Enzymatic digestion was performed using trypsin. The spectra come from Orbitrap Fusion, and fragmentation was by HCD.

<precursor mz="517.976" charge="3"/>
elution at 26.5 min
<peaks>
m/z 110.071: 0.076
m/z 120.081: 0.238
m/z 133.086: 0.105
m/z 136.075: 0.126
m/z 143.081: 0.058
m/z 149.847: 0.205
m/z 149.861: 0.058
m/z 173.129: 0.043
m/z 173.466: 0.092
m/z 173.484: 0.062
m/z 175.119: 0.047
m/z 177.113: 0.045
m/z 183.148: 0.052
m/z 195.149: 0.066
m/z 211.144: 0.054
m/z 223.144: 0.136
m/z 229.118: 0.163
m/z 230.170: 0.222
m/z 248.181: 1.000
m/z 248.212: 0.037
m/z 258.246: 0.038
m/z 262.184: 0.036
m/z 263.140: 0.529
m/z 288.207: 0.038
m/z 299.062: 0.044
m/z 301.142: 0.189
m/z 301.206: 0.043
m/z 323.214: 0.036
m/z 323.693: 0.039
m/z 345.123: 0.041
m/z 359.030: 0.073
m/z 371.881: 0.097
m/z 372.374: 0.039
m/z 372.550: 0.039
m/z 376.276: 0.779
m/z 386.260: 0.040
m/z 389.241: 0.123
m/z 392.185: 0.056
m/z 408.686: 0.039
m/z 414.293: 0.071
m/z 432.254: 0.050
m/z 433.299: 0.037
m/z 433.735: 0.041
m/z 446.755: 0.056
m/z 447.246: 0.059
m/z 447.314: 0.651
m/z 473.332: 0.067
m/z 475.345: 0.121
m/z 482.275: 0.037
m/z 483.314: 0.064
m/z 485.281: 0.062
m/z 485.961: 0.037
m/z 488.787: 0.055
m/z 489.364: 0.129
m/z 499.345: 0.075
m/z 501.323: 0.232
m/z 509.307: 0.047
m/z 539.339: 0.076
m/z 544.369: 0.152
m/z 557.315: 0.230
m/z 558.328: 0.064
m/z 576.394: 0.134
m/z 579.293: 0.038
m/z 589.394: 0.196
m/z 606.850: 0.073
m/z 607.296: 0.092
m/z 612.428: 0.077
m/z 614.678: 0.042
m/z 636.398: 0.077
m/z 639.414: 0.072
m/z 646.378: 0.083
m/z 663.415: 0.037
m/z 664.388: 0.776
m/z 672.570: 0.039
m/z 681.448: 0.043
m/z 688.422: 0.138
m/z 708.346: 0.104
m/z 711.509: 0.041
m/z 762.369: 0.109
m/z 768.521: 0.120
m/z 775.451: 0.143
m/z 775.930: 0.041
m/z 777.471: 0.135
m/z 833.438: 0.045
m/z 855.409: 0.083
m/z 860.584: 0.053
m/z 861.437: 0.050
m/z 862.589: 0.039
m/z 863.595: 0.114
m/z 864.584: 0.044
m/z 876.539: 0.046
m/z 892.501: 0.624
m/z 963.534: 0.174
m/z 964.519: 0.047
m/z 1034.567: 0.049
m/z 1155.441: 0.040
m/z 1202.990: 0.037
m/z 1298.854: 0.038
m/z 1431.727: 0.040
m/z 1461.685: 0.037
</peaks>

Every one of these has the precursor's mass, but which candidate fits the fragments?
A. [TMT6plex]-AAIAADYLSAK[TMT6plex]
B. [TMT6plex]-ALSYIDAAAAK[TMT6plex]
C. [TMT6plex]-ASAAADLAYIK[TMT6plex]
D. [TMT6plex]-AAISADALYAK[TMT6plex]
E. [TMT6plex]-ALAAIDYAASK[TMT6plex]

It is B, [TMT6plex]-ALSYIDAAAAK[TMT6plex].

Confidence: confident
Peak annotations: 136.075: immonium Y; 230.170: whole tag; 301.206: b1; 376.276: y1; 392.185: int(YID); 414.293: b2; 447.314: y2; 473.332: a3; 483.314: b3-H2O; 501.323: b3; 589.394: y4; 646.378: b4-H2O; 664.388: b4; 775.451: y6; 777.471: b5; 892.501: b6; 963.534: b7; 1034.567: b8